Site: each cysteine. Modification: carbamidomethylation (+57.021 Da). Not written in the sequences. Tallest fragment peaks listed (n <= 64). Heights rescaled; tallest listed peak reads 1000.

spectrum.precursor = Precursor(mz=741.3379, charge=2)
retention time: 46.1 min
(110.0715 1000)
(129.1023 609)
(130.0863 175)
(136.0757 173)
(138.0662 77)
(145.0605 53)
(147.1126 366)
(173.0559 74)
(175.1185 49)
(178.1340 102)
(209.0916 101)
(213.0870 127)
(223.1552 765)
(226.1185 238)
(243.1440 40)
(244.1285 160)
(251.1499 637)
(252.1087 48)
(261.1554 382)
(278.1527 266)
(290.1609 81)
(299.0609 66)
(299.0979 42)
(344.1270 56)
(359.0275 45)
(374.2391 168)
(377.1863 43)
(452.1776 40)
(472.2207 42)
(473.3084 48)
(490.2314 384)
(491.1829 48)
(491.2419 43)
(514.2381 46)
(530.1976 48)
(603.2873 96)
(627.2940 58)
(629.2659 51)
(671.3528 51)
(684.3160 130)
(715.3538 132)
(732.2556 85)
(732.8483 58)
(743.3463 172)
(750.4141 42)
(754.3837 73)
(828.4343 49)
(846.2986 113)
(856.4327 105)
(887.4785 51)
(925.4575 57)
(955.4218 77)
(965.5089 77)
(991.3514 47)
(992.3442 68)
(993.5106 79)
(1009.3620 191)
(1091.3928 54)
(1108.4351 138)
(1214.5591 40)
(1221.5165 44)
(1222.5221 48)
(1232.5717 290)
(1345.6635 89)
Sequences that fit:
1. N(+0.98)GSGYDHNYVLNK	85%
Modified residues: deamidation on N1
Elemental formula: C64H92N18O23
Intensity explained: 47%
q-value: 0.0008
Fragment assignments: [(147.1126, "y1"), (261.1554, "y2"), (374.2391, "y3"), (473.3084, "y4"), (750.4141, "y6"), (887.4785, "y7"), (173.0559, "b2"), (732.2556, "b7"), (846.2986, "b8"), (1009.3620, "b9"), (1108.4351, "b10"), (1221.5165, "b11"), (129.1023, "y1-H2O"), (130.0863, "y1-NH3"), (243.1440, "y2-H2O"), (244.1285, "y2-NH3"), (603.2873, "y10-NH3++"), (299.0979, "b4-H2O"), (991.3514, "b9-H2O"), (992.3442, "b9-NH3"), (145.0605, "a2"), (514.2381, "int. HNYV"), (530.1976, "int. YDHN"), (110.0715, "imm(H)"), (136.0757, "imm(Y)"), (1222.5221, "b11 iso1")]

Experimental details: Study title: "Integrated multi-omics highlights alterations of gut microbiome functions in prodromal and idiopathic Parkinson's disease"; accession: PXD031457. The sample: organism: human gut metagenome; material: feces. Protein cleavage by trypsin. The peptides were measured on Q Exactive HF.